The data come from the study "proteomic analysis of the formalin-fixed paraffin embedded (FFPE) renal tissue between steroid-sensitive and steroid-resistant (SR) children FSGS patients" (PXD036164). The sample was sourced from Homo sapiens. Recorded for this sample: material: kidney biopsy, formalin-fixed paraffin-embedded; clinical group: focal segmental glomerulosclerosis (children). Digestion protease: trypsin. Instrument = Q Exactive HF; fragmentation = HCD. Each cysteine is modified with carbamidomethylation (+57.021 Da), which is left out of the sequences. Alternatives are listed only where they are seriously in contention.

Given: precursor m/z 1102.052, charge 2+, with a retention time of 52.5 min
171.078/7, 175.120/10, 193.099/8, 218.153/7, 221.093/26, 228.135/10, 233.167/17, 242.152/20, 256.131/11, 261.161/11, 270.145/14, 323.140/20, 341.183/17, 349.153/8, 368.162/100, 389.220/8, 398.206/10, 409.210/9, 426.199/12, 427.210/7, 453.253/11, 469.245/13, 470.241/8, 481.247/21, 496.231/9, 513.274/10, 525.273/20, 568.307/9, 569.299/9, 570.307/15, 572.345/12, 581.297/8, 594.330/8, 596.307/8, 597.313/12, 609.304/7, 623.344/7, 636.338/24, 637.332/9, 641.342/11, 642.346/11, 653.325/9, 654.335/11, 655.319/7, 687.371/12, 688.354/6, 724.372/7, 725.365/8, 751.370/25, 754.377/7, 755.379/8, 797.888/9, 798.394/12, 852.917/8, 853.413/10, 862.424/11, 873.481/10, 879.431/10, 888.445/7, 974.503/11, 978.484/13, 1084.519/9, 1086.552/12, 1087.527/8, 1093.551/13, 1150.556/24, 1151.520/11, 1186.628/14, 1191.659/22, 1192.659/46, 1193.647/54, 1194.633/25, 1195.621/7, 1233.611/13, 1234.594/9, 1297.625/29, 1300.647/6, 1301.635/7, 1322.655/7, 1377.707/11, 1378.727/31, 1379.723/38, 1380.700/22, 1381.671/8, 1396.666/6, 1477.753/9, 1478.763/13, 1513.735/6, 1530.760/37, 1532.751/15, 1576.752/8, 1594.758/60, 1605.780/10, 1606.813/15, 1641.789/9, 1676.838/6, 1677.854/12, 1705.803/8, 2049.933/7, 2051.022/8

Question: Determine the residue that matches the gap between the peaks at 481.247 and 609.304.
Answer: Difference 128.057, in line with glutamine (Q) (residue mass 128.059).

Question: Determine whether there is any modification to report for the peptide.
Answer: Yes - oxidation on M16.

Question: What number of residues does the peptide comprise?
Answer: The peptide is 20 residues long.

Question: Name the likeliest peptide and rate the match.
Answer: GYFIQPTVFGDVQDGM(+15.99)TIAK (0.99)

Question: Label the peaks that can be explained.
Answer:
* 193.099 = a2
* 218.153 = y2
* 221.093 = b2
* 368.162 = b3
* 389.220 = int(FIQ)
* 453.253 = a4
* 481.247 = b4
* 572.345 = y6-CH4SO
* 609.304 = b5
* 636.338 = y6
* 687.371 = y7-CH4SO
* 688.354 = b6-H2O
* 751.370 = y7
* 797.888 = y15^2
* 798.394 = y15^2 iso1
* 852.917 = y16-H2O^2
* 853.413 = y16-NH3^2
* 879.431 = y8
* 888.445 = b8-H2O
* 978.484 = y9
* 1086.552 = y11-CH4SO
* 1093.551 = b10-NH3
* 1150.556 = y11
* 1233.611 = y12-CH4SO
* 1297.625 = y12
* 1396.666 = y13
* 1576.752 = y15-H2O
* 1594.758 = y15
* 1705.803 = y16-NH3